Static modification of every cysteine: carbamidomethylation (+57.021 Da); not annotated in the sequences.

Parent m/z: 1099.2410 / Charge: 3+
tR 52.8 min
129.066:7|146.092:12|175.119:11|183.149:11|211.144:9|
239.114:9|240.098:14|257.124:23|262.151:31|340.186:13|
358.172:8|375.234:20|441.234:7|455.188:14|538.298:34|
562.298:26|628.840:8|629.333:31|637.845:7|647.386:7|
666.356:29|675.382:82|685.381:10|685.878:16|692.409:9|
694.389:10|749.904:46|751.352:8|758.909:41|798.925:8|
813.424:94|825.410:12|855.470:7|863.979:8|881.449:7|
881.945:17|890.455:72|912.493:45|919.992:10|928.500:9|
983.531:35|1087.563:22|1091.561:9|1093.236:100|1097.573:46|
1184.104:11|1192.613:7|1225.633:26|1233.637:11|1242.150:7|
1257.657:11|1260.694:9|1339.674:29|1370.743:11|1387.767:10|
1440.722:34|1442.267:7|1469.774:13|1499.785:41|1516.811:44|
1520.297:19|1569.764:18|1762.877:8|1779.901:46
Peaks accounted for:
ion	m/z
y_1	175.119
y_2	262.151
y_3	375.234
y_4	538.298
y_5	666.356
y_6	813.424
y_7	912.493
y_8	983.531
y_9	1097.573
y_10	1225.633
y_11	1339.674
y_12	1440.722
y_13	1569.764
y_15	1779.901
y_15^2	890.455
b_21^2	1242.150
y_15-NH3	1762.877
y_15-H2O^2	881.449
y_15-NH3^2	881.945
b_14-NH3^2	855.470
b_15-NH3^2	919.992
b_20-NH3^2	1184.104
b_21-NH3^2	1233.637
precursor-H2O^3	1093.236
int. PI-CO	183.149
int. PI	211.144
int. LEP	340.186
int. PIET	441.234
int. REYI	562.298
Sequence: (+42.01)-SVDKREYIIKLEPIETNQNAVFQYISR - 90%
Elemental formula: C148H235N39O46
Error: -7.2 ppm
Share of listed intensity explained: 57%
Bond coverage: 14 of 26
Protein: Zinc finger protein 800 (ZNF800, Q2TB10)
Location: 123-149
Measured neutral mass: 3294.701 Da
Stretches of unproven order: S1-E12, P13-I14

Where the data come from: The material is from Homo sapiens. Conditions of this sample: strain: U2OS; material: cells; extract: SUMO-modified peptides enriched; method: Q Exactive HF, fractionated; fraction: fraction 5. The peptide ions were fragmented by HCD.